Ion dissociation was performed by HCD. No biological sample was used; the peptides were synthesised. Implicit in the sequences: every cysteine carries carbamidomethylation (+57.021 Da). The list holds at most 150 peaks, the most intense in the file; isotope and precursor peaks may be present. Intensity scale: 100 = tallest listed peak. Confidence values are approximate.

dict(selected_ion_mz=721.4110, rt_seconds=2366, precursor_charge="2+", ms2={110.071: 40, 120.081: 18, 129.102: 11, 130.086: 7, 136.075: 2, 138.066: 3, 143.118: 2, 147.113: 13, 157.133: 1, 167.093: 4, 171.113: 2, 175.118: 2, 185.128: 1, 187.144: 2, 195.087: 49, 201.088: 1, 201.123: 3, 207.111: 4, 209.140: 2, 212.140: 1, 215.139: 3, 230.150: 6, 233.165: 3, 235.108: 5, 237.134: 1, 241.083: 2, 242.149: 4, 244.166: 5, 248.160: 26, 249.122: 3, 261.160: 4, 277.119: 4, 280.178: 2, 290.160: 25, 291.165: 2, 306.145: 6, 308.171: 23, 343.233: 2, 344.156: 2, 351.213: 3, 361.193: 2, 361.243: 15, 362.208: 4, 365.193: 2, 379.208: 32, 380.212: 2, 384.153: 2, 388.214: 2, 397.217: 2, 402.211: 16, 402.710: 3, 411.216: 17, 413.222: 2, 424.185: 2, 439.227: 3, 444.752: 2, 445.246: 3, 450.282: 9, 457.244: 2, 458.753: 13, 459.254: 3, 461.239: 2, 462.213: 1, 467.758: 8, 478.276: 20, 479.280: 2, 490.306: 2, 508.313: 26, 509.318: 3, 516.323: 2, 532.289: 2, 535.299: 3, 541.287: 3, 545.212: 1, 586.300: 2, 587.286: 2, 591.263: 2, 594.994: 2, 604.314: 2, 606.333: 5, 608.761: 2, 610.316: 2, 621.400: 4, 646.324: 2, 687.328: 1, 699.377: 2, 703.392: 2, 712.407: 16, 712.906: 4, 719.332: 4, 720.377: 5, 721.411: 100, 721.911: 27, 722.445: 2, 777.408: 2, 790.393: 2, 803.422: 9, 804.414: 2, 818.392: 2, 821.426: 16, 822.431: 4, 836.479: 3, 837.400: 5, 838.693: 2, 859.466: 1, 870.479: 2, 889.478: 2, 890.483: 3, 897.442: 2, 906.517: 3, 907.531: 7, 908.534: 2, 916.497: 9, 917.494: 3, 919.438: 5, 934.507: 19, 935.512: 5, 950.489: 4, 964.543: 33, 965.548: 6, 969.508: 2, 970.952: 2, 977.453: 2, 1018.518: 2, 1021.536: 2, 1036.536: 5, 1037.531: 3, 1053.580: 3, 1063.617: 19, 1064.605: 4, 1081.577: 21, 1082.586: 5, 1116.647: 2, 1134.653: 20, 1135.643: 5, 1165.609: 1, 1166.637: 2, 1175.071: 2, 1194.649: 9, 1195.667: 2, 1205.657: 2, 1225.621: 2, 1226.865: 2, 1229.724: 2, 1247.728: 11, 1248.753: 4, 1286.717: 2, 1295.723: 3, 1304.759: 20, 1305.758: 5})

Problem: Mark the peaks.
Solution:
110.071  immonium H
120.081  immonium F
129.102  y1-18
130.086  y1-17
143.118  GL-28 internal
147.113  y1
157.133  LA-28 internal
167.093  a2
171.113  GL internal
185.128  LA internal
187.144  TI-28 internal
195.087  b2
215.139  TI internal
230.150  y2-18
233.165  IF-28 internal
242.149  GLA internal
248.160  y2
261.160  IF internal
280.178  a3
290.160  b3-18
291.165  b3-18 isotope
308.171  b3
343.233  y3-18
344.156  GANT internal
351.213  a4
361.193  b4-18
361.243  y3
362.208  TIF internal
379.208  b4
380.212  b4 isotope
402.211  b9-18^2
402.710  b9-18^2 isotope
411.216  b9^2
450.282  a5
458.753  b10-18^2
459.254  b10-18^2 isotope
467.758  b10^2
478.276  b5
479.280  b5 isotope
490.306  y4-18
508.313  y4
509.318  y4 isotope
532.289  b11-18^2
535.299  b6
541.287  b11^2
606.333  b7
621.400  y5
712.407  precursor-18^2
712.906  precursor-18^2 isotope
721.411  precursor^2
721.911  precursor^2 isotope
803.422  b9-18
821.426  b9
822.431  b9 isotope
836.479  y7
890.483  y8-17
906.517  a10
907.531  y8
908.534  y8 isotope
916.497  b10-18
917.494  b10-18 isotope
934.507  b10
935.512  b10 isotope
964.543  y9
965.548  y9 isotope
1053.580  a11
1063.617  y10
1081.577  b11
1082.586  b11 isotope
1116.647  y11-18
1134.653  y11
1194.649  b12
1229.724  y12-18
1247.728  y12
1295.723  b13
1304.759  y13
1305.758  y13 isotope

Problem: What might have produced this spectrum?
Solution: HGLAVGANTIFLTK
Probability: 99%
Runners-up: nothing close

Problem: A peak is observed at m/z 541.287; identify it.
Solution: m/z 541.287 is labelled b11^2, which refers to the first 11 residues (HGLAVGANTIF), charge 2+.